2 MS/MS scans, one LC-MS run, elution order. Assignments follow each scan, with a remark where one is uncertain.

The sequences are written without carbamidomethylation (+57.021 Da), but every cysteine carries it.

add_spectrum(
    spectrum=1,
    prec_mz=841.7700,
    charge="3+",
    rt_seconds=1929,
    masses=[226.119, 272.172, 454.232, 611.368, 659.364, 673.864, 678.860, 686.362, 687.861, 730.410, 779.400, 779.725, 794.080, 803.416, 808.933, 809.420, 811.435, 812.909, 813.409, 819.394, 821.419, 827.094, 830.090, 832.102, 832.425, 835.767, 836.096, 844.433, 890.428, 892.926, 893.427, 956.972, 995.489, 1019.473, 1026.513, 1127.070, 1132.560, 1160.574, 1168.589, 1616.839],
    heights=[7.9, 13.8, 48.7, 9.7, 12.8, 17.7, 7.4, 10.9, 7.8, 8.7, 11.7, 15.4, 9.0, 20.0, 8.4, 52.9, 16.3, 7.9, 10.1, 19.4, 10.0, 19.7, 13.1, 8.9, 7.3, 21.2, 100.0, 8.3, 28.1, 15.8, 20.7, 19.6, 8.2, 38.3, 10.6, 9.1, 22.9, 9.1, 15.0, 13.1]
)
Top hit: AVGNLRKCSTSSLLEACTFRRP
Match probability: 90%
Chemical formula: C105H179N35O33S2; Calculated mass: 2522.2846 Da; Protein: Serotransferrin (TF, P02787); Order taken from the database: A1-R6, S9-L13, L14-E15, A16-R20, R21-P22
Identified fragments: 272.172 = y2, 454.232 = y7^2, 812.909 = y14^2, 892.926 = y15^2, 956.972 = y16^2, 611.368 = b6, 687.861 = b13^2, 1616.839 = b15, 659.364 = y5-NH3, 819.394 = y6-NH3, 890.428 = y7-NH3, 1019.473 = y8-NH3, 1132.560 = y9-NH3, 1026.513 = y17-NH3^2, 1168.589 = y20-NH3^2, 678.860 = b13-H2O^2, 835.767 = parent-H2O^3, 836.096 = parent-NH3^3, 813.409 = y14^2+i, 893.427 = y15^2+i

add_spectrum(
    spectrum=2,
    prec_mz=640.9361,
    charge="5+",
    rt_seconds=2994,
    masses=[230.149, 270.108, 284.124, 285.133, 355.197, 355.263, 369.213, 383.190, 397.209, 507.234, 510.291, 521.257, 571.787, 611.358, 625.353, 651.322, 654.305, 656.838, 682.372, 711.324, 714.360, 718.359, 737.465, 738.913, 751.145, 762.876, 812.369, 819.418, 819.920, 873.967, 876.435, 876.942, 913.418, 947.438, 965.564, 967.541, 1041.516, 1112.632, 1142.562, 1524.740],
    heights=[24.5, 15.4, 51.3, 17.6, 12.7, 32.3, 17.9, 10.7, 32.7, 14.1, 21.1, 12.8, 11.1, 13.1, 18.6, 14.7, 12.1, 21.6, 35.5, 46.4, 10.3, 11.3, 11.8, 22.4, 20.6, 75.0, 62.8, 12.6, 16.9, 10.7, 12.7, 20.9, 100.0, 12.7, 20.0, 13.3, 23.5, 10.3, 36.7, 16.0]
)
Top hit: AQPADLLKVLDFHNLPDGITKTTGFCATR picked at isotope +1
Match probability: 80%
Competing matches: AQPADLLKVLDFHN(deam)LPDGITKTTGFCATR - 5%
Protein: Collagen alpha-1(V) chain (COL5A1, P20908)
Identified fragments, taking the likeliest candidate: 507.234 = y4, 654.305 = y5, 711.324 = y6, 812.369 = y7, 913.418 = y8, 1041.516 = y9, 521.257 = y9^2, 1142.562 = y10, 571.787 = y10^2, 656.838 = y12^2, 714.360 = y13^2, 1524.740 = y14, 762.876 = y14^2, 819.418 = y15^2, 876.435 = y16^2, 230.149 = int. TK, 270.108 = int. PDG, 284.124 = int. PAD, 285.133 = int. FH, 383.190 = int. LPDG, 397.209 = int. PADL, 510.291 = int. PADLL, 819.920 = y15^2+i, 876.942 = y16^2+i

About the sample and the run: The material is from Homo sapiens. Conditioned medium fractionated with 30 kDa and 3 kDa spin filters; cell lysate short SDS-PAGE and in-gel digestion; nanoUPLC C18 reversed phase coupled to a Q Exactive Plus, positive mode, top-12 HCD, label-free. Sample details: strain: primary adipose-derived stem cells; medium: StemPro E8 serum- and albumin-free medium; time: 24 h preconditioning; method: nanoUPLC C18 reversed phase, Q Exactive Plus, positive mode, label-free. Ions fragmented via HCD.